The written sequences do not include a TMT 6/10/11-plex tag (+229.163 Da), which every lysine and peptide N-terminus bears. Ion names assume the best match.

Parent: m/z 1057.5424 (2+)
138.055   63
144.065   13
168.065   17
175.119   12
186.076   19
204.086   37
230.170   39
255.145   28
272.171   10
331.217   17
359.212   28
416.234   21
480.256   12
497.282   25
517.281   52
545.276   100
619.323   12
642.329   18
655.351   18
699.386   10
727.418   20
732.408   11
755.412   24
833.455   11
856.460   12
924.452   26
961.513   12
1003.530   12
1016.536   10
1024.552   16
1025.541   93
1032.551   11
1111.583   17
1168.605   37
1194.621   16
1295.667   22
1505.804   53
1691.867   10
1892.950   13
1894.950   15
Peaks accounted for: 175.12 y1, 272.17 y2, 497.28 y4, 655.35 y6, 1024.55 y10, 1111.58 y11, 359.21 b1, 416.23 b2, 545.28 b3, 642.33 b4, 755.41 b5, 856.46 b6, 255.15 y2-17, 480.26 y4-17, 1194.62 y12-64, 1295.67 y13-64, 1505.80 y15-64, 1691.87 y17-64, 331.22 a1, 517.28 a3, 727.42 a5, 1025.54 precursor-64^2, 230.17 whole tag
Peptide call: EGEPITM(ox)SANAIGTPQPR (secure)
PTMs: oxidation on M7
Calculated monoisotopic mass: 2113.0677 Da
Mass error: +1.2 ppm
Share of listed intensity explained: 67%
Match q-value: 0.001
Residues whose order the peaks leave open: A9-I12, G13-T14, P15-Q16

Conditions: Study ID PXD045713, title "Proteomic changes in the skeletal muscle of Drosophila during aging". The biological source of the sample is Drosophila melanogaster. Experimental condition: run type: fraction series; strain: w1118; material: thorax (skeletal muscle), male; mixed conditions: age 1 week and 8 weeks; fraction: 7. Digestion protease: trypsin. For these measurements the instrument was Orbitrap Fusion and fragmentation was done by HCD.